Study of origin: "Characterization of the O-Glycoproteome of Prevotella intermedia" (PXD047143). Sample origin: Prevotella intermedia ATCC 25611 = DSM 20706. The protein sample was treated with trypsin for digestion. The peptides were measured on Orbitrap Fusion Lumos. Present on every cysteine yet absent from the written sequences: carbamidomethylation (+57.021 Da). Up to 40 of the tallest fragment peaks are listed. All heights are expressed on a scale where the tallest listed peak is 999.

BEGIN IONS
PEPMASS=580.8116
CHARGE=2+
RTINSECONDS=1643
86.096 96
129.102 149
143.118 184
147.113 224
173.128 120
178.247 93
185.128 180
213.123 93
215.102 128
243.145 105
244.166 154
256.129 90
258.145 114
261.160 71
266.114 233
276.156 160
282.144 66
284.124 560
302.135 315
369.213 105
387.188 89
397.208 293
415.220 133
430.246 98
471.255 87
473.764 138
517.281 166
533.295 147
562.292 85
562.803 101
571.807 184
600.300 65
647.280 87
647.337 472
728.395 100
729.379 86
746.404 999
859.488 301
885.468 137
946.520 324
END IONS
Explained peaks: 86.096 imm. L/I, 129.102 y1-H2O, 147.113 y1, 215.102 b2, 243.145 internal NK, 258.145 y2-H2O, 276.156 y2, 284.124 b3-H2O, 302.135 b3, 387.188 y3-H2O, 397.208 b4-H2O, 415.220 b4, 430.246 y7++, 471.255 internal VNKE, 473.764 y8++, 517.281 y9++, 533.295 y4, 571.807 precursor-H2O++, 647.337 y5, 728.395 y6-H2O, 729.379 y6-NH3, 746.404 y6, 859.488 y7, 885.468 b8, 946.520 y8
Possible identities:
- [Formyl]-VSSIVNKEEK 0.90
Modifications: formylation on the N-terminus; Calculated mass: 1159.6085 Da; Mass error: +0.2 ppm; Intensity explained: 76%; Cleavages seen: 8 of 9; Neutral mass: 1159.609 Da